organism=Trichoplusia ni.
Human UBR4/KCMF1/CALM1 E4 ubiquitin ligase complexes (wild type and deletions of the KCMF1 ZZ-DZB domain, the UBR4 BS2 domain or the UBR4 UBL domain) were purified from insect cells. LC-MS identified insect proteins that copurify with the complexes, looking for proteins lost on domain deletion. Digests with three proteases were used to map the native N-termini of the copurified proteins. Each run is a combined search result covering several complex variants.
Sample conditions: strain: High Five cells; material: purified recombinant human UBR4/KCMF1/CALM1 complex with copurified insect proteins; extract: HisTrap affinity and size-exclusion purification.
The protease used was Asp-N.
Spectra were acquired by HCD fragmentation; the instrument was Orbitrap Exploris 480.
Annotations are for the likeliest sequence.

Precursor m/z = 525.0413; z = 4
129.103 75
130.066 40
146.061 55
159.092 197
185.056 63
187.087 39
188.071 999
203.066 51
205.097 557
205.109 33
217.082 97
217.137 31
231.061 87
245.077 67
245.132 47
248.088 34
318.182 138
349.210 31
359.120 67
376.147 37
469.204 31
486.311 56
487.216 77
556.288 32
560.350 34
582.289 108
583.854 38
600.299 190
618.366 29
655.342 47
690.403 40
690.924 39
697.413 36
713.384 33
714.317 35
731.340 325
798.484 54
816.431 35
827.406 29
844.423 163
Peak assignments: 159.09 immonium W, 217.08 a2, 245.08 b2, 349.21 y6++, 560.35 y5, 583.85 y10++, 618.37 y16+++, 690.92 y12++, 697.41 y6, 798.48 y14++
Candidate peptides:
1) DEAWSKTIDIIKHVTKRG 90%
Mass error: -0.8 ppm
Matched intensity: 15%
Cleavages seen: 6 of 17
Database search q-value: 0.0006
Precursor neutral mass: 2096.136 Da
Order not shown by the fragments: D1-E2, A3-W4, S5-K6, T7-I8, D9-K12, V14-G18